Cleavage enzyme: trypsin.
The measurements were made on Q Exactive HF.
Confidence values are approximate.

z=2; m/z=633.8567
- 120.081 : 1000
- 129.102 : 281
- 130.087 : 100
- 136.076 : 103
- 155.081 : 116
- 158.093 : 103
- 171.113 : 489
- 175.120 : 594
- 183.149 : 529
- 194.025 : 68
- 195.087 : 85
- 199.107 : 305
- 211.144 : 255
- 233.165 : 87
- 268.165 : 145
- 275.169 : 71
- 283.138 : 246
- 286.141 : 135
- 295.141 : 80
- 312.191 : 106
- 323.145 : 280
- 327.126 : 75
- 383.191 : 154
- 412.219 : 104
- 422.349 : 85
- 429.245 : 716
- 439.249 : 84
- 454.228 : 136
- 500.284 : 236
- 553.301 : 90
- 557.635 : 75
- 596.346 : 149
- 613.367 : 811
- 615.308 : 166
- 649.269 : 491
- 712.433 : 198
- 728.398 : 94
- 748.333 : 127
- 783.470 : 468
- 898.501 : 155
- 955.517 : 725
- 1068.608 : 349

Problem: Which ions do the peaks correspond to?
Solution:
175.120,y1+
613.367,y5+
712.433,y6+
783.470,y7+
898.501,y8+
955.517,y9+
1068.608,y10+
199.107,b2+
312.191,b3+
158.093,y1-NH3+
171.113,a2+
183.149,int(PL-CO)
211.144,int(PL)
268.165,int(PLG)
286.141,int(LGD)
383.191,int(PLGD)
454.228,int(PLGDA)

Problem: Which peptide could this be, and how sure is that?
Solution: TPLGDAVPILDR
Estimated confidence: firm

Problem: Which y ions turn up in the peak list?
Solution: y1, y5, y6, y7, y8, y9 and y10.

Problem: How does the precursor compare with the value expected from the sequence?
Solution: +0.7 ppm, based on a calculated m/z of 633.8563.